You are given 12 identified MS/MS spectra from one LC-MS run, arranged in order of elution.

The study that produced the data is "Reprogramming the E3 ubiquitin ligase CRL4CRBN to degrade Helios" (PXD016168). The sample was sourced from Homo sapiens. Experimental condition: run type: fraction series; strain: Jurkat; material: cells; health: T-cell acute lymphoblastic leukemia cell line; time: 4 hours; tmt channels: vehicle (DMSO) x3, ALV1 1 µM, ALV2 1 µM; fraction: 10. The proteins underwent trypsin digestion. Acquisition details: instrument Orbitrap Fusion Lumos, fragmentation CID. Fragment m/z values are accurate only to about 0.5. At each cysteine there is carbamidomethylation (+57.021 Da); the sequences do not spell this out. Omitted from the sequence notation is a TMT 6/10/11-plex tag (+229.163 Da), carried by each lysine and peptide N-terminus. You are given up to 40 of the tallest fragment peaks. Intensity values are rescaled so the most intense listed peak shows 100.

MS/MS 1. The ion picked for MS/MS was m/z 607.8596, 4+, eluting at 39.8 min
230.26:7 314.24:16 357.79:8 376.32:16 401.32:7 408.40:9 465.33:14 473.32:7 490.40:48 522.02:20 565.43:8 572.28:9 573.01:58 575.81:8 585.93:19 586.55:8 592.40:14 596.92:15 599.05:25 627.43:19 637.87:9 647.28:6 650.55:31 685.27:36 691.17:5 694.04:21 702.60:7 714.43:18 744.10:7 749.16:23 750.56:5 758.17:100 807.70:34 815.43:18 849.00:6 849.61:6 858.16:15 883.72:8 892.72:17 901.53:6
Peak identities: {"376.32": "y1", "490.40": "y2", "627.43": "y3", "314.24": "y3^2+", "714.43": "y4", "357.79": "y4^2+", "815.43": "y5", "408.40": "y5^2+", "565.43": "y8^2+", "750.56": "y11^2+", "401.32": "b3^2+", "465.33": "b4^2+", "585.93": "b6^2+", "650.55": "b7^2+", "758.17": "b9^2+", "807.70": "b10^2+", "858.16": "b11^2+", "901.53": "b12^2+", "473.32": "y2-17", "749.16": "b9-18^2+", "849.00": "b11-18^2+", "892.72": "b12-18^2+", "522.02": "y7^2+ or b5^2+", "685.27": "b14^3+ or b8-18^2+", "694.04": "y10^2+ or b8^2+"}
Leading candidate: KLTQIQESQVTSHNK
Conf.: near certain, 99%
Formula: C97[13C]12H185N26[15N]3O32
Precursor error: +1.6 ppm
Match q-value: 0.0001
Precursor neutral mass: 2427.409 Da
Order not fixed by the main ion series: K1-T3, I5-Q6, S8-Q9

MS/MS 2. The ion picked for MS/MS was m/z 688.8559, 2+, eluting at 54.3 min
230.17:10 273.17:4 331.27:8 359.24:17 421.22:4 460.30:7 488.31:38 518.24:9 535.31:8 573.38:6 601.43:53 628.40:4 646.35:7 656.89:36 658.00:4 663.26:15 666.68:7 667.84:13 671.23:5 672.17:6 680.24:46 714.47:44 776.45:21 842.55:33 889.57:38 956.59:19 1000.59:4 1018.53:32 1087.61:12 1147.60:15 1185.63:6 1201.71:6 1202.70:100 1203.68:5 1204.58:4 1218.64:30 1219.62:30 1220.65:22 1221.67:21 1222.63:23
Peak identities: {"421.22": "y3", "535.31": "y4", "663.26": "y5", "776.45": "y6", "889.57": "y7", "1018.53": "y8", "359.24": "b1", "488.31": "b2", "601.43": "b3", "714.47": "b4", "842.55": "b5", "956.59": "b6", "1087.61": "b7", "1202.70": "b8", "273.17": "y2-17", "518.24": "y4-17", "646.35": "y5-17", "1000.59": "y8-18", "1185.63": "b8-17", "331.27": "a1", "460.30": "a2", "573.38": "a3", "680.24": "p-18^2+", "1203.68": "b8 13C"}
Leading candidate: EELIQNMDR
Conf.: near certain, 99%
Formula: C54[13C]4H98N15[15N]O20S
Precursor error: +0.3 ppm
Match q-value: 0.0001
Precursor neutral mass: 1375.697 Da
Order not fixed by the main ion series: none

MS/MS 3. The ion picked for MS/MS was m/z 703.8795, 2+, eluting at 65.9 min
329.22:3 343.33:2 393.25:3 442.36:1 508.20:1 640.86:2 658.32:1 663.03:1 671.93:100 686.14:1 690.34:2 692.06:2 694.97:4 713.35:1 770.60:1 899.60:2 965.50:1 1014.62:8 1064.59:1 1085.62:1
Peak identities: {"393.25": "y3", "343.33": "b1", "442.36": "b2", "899.60": "b6", "1014.62": "b7", "1085.62": "b8", "694.97": "p-18^2+"}
Leading candidate: LVSQIEDAM[+15.9949]R
Conf.: near certain, 99%
Formula: C56[13C]4H104N15[15N]O20S
Precursor error: +0.5 ppm
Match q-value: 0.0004
Precursor neutral mass: 1405.744 Da
Order not fixed by the main ion series: S3-E6, M9-R10

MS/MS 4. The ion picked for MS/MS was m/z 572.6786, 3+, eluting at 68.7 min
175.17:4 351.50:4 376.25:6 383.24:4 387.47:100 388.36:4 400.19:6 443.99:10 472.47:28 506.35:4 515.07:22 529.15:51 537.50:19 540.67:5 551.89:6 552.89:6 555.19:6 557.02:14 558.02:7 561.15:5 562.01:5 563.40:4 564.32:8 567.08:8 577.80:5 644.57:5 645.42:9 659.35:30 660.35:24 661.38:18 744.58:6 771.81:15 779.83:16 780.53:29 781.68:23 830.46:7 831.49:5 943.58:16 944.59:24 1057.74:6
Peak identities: {"175.17": "y1", "400.19": "y3", "563.40": "y4", "830.46": "y7", "443.99": "b4^2+", "529.15": "b6^2+", "659.35": "b8^2+", "771.81": "b10^2+", "383.24": "y3-17", "387.47": "y6^2+ or b3^2+", "472.47": "y8^2+ or b5^2+", "943.58": "y8 or b5"}
Leading candidate: KADIGLPYPQR
Conf.: near certain, 99%
Formula: C73[13C]8H132N18[15N]2O20
Precursor error: +0.2 ppm
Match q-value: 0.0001
Precursor neutral mass: 1715.014 Da
Order not fixed by the main ion series: K1-I4, G5-L6, P9-Q10

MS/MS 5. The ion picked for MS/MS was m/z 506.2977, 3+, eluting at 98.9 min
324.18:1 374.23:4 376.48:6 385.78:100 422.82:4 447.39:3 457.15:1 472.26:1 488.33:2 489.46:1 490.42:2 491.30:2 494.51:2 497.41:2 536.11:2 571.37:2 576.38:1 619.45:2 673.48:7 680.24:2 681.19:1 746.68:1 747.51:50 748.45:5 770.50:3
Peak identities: {"376.48": "y1", "447.39": "y2", "673.48": "y4", "770.50": "y5", "385.78": "y5^2+", "747.51": "b4", "374.23": "b4^2+", "422.82": "b5^2+", "748.45": "b4 13C"}
Leading candidate: IEFQPPEAK
Conf.: near certain, 99%
Formula: C65[13C]8H115N13[15N]2O19
Precursor error: +0.7 ppm
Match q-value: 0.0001
Precursor neutral mass: 1515.871 Da
Order not fixed by the main ion series: I1-Q4, P6-E7

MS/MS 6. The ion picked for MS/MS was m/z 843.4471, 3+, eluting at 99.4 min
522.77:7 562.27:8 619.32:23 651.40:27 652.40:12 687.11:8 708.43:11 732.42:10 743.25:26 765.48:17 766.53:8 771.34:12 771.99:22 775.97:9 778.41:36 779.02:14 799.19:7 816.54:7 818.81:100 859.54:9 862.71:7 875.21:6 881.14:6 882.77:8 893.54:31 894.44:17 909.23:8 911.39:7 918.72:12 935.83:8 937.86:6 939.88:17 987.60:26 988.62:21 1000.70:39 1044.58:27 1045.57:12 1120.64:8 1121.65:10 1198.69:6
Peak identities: {"651.40": "y6", "708.43": "y7", "765.48": "y8", "893.54": "y10", "1120.64": "y12", "743.25": "y16^2+", "771.34": "y17^2+", "1121.65": "y24^2+", "859.54": "b7", "987.60": "b8", "1044.58": "b9", "1198.69": "b11", "818.81": "b15^2+", "882.77": "b17^2+", "939.88": "b19^2+", "652.40": "y6 13C", "766.53": "y8 13C", "894.44": "y10 13C", "1045.57": "b9 13C"}
Leading candidate: GPM[+15.9949]TGGIQGPGPINIGAGGPPQGPR
Conf.: very likely, 90%
Formula: C106[13C]4H179N32[15N]O33S
Precursor error: +1.0 ppm
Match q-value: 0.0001
Precursor neutral mass: 2527.319 Da
Order not fixed by the main ion series: P2-I7, P10-G11, P12-I13, N14-I15, G16-A17, P20-R25

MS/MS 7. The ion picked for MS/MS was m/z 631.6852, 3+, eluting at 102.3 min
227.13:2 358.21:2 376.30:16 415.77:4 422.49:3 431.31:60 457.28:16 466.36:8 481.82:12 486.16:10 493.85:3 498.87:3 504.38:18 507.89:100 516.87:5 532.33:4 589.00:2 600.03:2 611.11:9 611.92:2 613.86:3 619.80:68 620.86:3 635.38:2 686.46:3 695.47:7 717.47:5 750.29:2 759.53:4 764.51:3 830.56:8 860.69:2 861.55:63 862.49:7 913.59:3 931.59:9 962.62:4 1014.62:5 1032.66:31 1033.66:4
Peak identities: {"376.30": "y1", "504.38": "y2", "635.38": "y3", "764.51": "y4", "861.55": "y5", "431.31": "y5^2+", "962.62": "y6", "481.82": "y6^2+", "532.33": "y7^2+", "717.47": "b5", "830.56": "b6", "415.77": "b6^2+", "931.59": "b7", "466.36": "b7^2+", "1032.66": "b8", "516.87": "b8^2+", "695.47": "b11^2+", "913.59": "b7-18", "457.28": "b7-18^2+", "1014.62": "b8-18", "507.89": "b8-18^2+", "686.46": "b11-18^2+", "862.49": "y5 13C", "1033.66": "b8 13C"}
Leading candidate: ELSSALTTPEMQK
Conf.: near certain, 99%
Formula: C76[13C]8H143N17[15N]2O27S
Precursor error: +0.4 ppm
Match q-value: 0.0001
Precursor neutral mass: 1892.034 Da
Order not fixed by the main ion series: E1-A5

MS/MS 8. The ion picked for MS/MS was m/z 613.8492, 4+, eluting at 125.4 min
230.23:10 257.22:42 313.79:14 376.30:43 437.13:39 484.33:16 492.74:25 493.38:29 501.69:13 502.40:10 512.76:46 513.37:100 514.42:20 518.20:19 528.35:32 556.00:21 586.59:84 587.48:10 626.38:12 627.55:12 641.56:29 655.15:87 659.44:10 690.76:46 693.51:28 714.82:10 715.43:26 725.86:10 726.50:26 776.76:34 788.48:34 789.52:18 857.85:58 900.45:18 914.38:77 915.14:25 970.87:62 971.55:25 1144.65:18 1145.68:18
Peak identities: {"376.30": "y1", "513.37": "y2", "257.22": "y2^2+", "626.38": "y3", "313.79": "y3^2+", "586.59": "y10^2+", "655.15": "y11^2+", "437.13": "y11^3+", "690.76": "y12^2+", "725.86": "y13^2+", "776.76": "y14^2+", "518.20": "y14^3+", "556.00": "y15^3+", "659.44": "b5", "788.48": "b6", "1144.65": "b10", "641.56": "b11^2+", "714.82": "b12^2+", "857.85": "b17^2+", "914.38": "b18^2+", "970.87": "b19^2+", "514.42": "y2 13C", "789.52": "b6 13C"}
Leading candidate: GTLSAELTAAHFGGGGGLLHK
Conf.: near certain, 99%
Formula: C104[13C]8H180N28[15N]2O31
Precursor error: +1.5 ppm
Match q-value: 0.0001
Precursor neutral mass: 2451.368 Da
Order not fixed by the main ion series: G1-A5

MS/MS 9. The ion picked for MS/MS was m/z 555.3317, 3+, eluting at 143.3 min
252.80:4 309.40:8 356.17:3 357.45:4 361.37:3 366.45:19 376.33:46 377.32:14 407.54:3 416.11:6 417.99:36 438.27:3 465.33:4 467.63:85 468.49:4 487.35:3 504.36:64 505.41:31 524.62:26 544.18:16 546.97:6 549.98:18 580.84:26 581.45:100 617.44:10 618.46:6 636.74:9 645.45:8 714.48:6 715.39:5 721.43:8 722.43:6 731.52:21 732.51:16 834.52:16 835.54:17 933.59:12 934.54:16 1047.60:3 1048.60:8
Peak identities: {"376.33": "y1", "504.36": "y2", "252.80": "y2^2+", "617.44": "y3", "309.40": "y3^2+", "731.52": "y4", "366.45": "y4^2+", "416.11": "y5^2+", "721.43": "b4", "834.52": "b5", "417.99": "b5^2+", "933.59": "b6", "467.63": "b6^2+", "1047.60": "b7", "524.62": "b7^2+", "580.84": "b8^2+", "487.35": "y2-17", "714.48": "y4-17", "377.32": "y1 13C"}
Leading candidate: SFEQLVNLQK
Conf.: near certain, 99%
Formula: C70[13C]8H128N16[15N]2O21
Precursor error: +1.3 ppm
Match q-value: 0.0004
Precursor neutral mass: 1662.973 Da
Order not fixed by the main ion series: S1-Q4

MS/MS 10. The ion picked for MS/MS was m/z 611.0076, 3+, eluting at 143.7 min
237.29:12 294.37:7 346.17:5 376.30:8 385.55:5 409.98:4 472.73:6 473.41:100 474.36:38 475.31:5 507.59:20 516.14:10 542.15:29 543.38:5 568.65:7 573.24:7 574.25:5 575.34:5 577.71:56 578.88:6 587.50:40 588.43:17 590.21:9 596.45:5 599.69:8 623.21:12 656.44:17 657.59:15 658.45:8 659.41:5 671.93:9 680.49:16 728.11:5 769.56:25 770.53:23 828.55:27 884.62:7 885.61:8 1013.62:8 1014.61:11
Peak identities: {"376.30": "y1", "473.41": "y2", "237.29": "y2^2+", "294.37": "y3^2+", "409.98": "y5^2+", "543.38": "b3", "656.44": "b4", "769.56": "b5", "884.62": "b6", "1013.62": "b7", "507.59": "b7^2+", "623.21": "b9^2+", "587.50": "y3 or b8^2+"}
Leading candidate: LEALLDECANPK
Conf.: near certain, 99%
Formula: C74[13C]8H137N17[15N]2O25S
Precursor error: +2.6 ppm
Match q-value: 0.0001
Precursor neutral mass: 1830.001 Da
Order not fixed by the main ion series: L1-A3, C8-A9

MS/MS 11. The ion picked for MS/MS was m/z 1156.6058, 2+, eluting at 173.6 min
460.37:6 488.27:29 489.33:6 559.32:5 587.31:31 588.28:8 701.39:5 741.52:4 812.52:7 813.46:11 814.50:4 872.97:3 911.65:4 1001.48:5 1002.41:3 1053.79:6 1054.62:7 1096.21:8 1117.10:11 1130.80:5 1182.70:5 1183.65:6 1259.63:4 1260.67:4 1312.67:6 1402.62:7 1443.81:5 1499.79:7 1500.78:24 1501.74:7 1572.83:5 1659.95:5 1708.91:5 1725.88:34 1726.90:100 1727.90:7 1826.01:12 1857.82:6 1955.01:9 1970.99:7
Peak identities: {"741.52": "y7", "812.52": "y8", "911.65": "y9", "1053.79": "y11", "1182.70": "y12", "1499.79": "y15", "1725.88": "y17", "488.27": "b2", "587.31": "b3", "813.46": "b5", "1001.48": "b7", "1259.63": "b9", "1500.78": "b12", "1708.91": "y17-17", "1312.67": "b10-18", "460.37": "a2", "559.32": "a3", "489.33": "b2 13C", "588.28": "b3 13C", "814.50": "b5 13C", "1002.41": "b7 13C", "1501.74": "b12 13C"}
Leading candidate: EEVPEGMEEAAVASVVLPAR
Conf.: near certain, 99%
Formula: C97[13C]4H167N24[15N]O34S
Precursor error: +1.6 ppm
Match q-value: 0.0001
Precursor neutral mass: 2311.197 Da
Order not fixed by the main ion series: E1-E2, P4-E5, G6-M7, S14-R20

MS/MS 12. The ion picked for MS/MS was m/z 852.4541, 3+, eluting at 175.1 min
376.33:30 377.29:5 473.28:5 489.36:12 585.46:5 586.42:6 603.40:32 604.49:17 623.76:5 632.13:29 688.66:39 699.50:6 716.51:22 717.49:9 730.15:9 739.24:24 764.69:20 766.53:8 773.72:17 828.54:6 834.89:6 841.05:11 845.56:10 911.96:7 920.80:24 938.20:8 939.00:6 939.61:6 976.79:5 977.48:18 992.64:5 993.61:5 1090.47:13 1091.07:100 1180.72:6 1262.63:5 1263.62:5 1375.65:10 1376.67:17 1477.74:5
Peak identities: {"376.33": "y1", "489.36": "y2", "603.40": "y3", "716.51": "y4", "845.56": "y5", "992.64": "y6", "1180.72": "y8", "1262.63": "b9", "632.13": "b9^2+", "1375.65": "b10", "688.66": "b10^2+", "739.24": "b11^2+", "920.80": "b14^2+", "1090.47": "b17^2+", "585.46": "y3-18", "586.42": "y3-17", "699.50": "y4-17", "828.54": "y5-17", "730.15": "b11-18^2+", "377.29": "y1 13C", "604.49": "y3 13C", "717.49": "y4 13C", "1263.62": "b9 13C"}
Leading candidate: IETTGCNQEITSFEINLK
Conf.: very likely, 90%
Formula: C105[13C]8H185N25[15N]2O37S
Precursor error: +2.0 ppm
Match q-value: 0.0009
Precursor neutral mass: 2554.340 Da
Order not fixed by the main ion series: I1-E9